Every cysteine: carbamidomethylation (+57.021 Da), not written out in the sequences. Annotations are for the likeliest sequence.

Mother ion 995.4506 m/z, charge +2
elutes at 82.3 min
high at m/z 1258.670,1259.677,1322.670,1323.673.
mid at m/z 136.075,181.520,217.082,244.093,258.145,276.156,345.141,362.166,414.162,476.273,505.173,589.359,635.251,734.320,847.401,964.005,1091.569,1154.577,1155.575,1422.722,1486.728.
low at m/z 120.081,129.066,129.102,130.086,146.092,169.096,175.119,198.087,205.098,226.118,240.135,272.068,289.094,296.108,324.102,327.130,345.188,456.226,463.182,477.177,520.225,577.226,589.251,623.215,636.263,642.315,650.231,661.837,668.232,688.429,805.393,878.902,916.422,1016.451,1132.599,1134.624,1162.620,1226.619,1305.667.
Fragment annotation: {"y12": 1322.670, "y12-CH4SO": 1258.670, "b3": 345.141, "y4": 476.273, "b4": 505.173, "y10 13C": 1155.575, "b2": 217.082, "y5": 589.359, "internal-PAGFM[Oxidation]D": 635.251, "imm(Y)": 136.075, "y10": 1154.577, "y2": 276.156, "y2-H2O": 258.145, "imm(F)": 120.081, "y12++": 661.837, "b3-H2O": 327.130, "y6": 688.429, "b5-H2O": 650.231, "y15-NH3++": 878.902, "internal-PAG": 226.118, "internal-PAGFM[Oxidation]": 520.225, "a4": 477.177, "b5": 668.232, "y1-H2O": 129.102, "y1-NH3": 130.086}
Leading candidate: TDQCYPAGFM[Oxidation]DVISIEK
Reliability: confident, 99%
Mods: oxidation on M10; Elemental formula: C86H132N20O30S2; Theoretical neutral mass: 1988.8860 Da; Mass error: +0.3 ppm; Explained intensity: 42%; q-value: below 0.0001; Residues whose order the peaks leave open: T1-D2, P6-A7, G8-D11, S14-I15, E16-K17

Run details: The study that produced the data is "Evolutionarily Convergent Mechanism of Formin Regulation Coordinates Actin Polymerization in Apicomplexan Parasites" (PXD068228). The biological source of the sample is Toxoplasma gondii ME49. Peptides were produced with trypsin as the protease. The spectra were recorded on Orbitrap Eclipse.